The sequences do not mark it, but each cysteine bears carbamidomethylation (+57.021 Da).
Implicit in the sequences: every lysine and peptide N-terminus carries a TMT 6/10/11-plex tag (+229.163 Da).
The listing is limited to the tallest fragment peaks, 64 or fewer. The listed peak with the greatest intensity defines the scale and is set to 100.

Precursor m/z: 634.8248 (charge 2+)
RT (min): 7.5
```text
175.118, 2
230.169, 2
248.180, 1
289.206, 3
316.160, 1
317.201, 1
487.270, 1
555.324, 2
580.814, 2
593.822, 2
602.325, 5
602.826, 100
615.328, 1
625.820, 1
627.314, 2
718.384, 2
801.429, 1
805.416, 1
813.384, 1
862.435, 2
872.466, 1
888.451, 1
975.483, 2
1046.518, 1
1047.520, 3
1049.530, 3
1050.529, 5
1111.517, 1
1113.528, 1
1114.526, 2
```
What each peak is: 175.118 y1 | 230.169 intact tag | 289.206 a1 | 316.160 y3-NH3 | 317.201 b1 | 487.270 b3-CH4SO | 602.826 p-CH4SO²⁺ | 625.820 p-H2O²⁺ | 718.384 y8 | 801.429 b7-CH4SO | 805.416 y9 | 872.466 b8-CH4SO | 888.451 y10-CH4SO
Candidate: SM(+15.99)SSVGAATGR
Estimated confidence: 90%
Calculated monoisotopic mass: 1267.6393 Da | Precursor mass error: -3.4 ppm | Matched intensity: 76% | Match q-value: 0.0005 | Protein's organism: Chaetomium thermophilum | Observed mass: 1267.635 Da

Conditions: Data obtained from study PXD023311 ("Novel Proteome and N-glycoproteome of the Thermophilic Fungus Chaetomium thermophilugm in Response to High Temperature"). The sample was prepared from Thermochaetoides thermophila. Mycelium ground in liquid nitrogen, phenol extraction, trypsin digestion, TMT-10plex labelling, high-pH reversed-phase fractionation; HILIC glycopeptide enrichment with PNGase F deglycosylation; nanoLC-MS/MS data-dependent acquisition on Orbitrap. Protein digestion was performed with trypsin. Acquisition details: instrument Q Exactive Plus, fragmentation HCD.